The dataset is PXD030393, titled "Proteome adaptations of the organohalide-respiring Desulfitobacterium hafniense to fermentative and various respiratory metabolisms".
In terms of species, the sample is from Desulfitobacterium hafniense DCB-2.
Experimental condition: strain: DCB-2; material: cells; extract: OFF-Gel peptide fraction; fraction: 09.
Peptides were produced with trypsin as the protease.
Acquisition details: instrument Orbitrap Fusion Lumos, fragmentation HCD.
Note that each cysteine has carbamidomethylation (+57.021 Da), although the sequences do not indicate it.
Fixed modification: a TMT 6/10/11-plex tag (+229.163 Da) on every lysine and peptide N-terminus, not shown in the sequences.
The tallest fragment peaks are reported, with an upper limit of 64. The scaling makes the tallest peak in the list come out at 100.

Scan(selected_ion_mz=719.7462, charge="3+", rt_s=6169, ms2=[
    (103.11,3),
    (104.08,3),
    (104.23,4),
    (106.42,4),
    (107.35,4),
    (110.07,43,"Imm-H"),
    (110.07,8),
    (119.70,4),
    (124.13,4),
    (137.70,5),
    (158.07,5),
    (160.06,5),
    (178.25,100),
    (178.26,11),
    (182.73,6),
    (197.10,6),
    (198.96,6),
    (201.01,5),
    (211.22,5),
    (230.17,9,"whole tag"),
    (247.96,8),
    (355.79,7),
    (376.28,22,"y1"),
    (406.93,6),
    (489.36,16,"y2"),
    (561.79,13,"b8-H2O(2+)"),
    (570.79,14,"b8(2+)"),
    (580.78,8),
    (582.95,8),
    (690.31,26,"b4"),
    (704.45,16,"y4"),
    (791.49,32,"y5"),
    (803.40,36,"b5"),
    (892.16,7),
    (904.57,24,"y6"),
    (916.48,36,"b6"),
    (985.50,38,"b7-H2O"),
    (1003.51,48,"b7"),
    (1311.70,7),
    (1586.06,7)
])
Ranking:
1. NGCELLSHIISSQIK (prob. 99%)
Matched intensity: 60% | Bond coverage: 10 of 14 | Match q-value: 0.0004 | Neutral mass: 2156.217 Da | Order taken from the database: N1-E4, S12-Q13